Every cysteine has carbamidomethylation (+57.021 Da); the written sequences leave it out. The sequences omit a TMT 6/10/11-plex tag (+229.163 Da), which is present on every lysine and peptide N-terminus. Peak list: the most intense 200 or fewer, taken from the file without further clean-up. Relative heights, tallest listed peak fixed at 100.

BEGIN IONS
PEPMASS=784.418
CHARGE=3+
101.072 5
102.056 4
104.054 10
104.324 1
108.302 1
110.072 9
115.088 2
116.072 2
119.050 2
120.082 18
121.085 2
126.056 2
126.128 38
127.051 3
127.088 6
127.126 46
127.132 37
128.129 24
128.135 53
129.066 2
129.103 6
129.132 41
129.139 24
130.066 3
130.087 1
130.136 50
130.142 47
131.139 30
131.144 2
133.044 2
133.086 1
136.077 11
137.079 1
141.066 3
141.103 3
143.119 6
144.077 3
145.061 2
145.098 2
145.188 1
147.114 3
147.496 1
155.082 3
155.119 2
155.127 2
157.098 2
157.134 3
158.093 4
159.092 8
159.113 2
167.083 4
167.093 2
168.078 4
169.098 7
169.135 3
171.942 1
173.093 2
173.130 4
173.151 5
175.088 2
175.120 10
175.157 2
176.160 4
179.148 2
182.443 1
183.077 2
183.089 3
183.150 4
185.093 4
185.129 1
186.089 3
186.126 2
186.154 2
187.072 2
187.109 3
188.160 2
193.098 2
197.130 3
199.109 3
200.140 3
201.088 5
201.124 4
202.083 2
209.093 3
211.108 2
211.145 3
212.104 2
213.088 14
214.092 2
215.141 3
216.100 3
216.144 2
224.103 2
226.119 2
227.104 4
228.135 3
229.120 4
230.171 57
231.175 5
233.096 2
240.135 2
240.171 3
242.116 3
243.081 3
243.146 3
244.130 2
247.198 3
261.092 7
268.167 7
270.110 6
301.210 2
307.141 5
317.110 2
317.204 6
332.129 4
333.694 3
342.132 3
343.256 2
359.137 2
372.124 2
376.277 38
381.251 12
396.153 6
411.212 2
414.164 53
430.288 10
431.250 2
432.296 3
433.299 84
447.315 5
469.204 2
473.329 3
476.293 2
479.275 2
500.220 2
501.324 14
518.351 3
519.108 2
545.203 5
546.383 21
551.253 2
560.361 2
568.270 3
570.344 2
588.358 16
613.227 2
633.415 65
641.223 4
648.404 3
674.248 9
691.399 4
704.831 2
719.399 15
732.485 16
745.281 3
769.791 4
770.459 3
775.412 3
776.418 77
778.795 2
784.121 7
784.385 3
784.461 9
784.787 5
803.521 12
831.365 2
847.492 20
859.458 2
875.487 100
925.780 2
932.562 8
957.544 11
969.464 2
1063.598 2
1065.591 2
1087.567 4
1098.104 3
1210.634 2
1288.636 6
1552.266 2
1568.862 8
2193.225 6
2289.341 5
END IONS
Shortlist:
1) SLASMGVPDGQM[Oxidation]EAVSLGK, 0.99
Mods: oxidation on M12
Formula: C94[13C]8H173N23[15N]2O33S2
Cleavages seen: 15 of 18
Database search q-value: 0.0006
Source protein: Peptidoglycan-associated lipoprotein (opcL, Q0K7W6)
Residues: 127-145
Protein's organism: Cupriavidus necator
Measured neutral mass: 2350.232 Da
Residues whose order the peaks leave open: P8-D9, G10-M12
Annotated peaks:
mz,ion
875.487,b7
433.299,y2
776.418,b6
633.415,y4
230.171,tag ion
128.135,reporter ion
130.136,reporter ion
130.142,reporter ion
127.126,reporter ion
129.132,reporter ion
376.277,y1
126.128,reporter ion
127.132,reporter ion
131.139,reporter ion
129.139,reporter ion
128.129,reporter ion
546.383,y3
847.492,a7
588.358,b4
732.485,y5
719.399,b5
501.324,b3
213.088,internal PD
803.521,y6
430.288,b2
104.054,imm(M)
674.248,internal PDGQM[Oxidation]E
1568.862,y14-CH4SO
932.562,y7
169.098,internal VS-H2O
270.110,internal PDG
317.204,b1
129.103,internal GV-CO
545.203,internal PDGQM[Oxidation]
101.072,imm(Q)
231.175,tag ion isotope
201.088,internal EA
201.124,internal SL
185.093,internal PD-CO
102.056,imm(E)
1087.567,b9
691.399,a5
158.093,internal GQ-CO
173.130,internal SL-CO
187.109,internal VS
169.135,internal VP-CO
473.329,a3
157.134,internal LA-CO
186.089,internal GQ
197.130,internal VP
173.093,internal EA-CO
560.361,a4
570.344,b4-H2O
131.144,reporter ion
159.113,internal VS-CO
214.092,internal PD isotope
183.077,internal EA-H2O
157.098,internal GV
185.129,internal LA

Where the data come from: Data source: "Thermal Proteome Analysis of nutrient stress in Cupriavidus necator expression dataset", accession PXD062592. The analysed material came from Cupriavidus necator H16. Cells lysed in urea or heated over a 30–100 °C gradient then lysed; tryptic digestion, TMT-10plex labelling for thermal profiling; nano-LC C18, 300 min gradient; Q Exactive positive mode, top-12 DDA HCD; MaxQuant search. Enzymatic digestion was performed using trypsin. Spectra were acquired on Q Exactive. Fragment peaks have been charge-reduced to 1+ wherever their charge could be determined.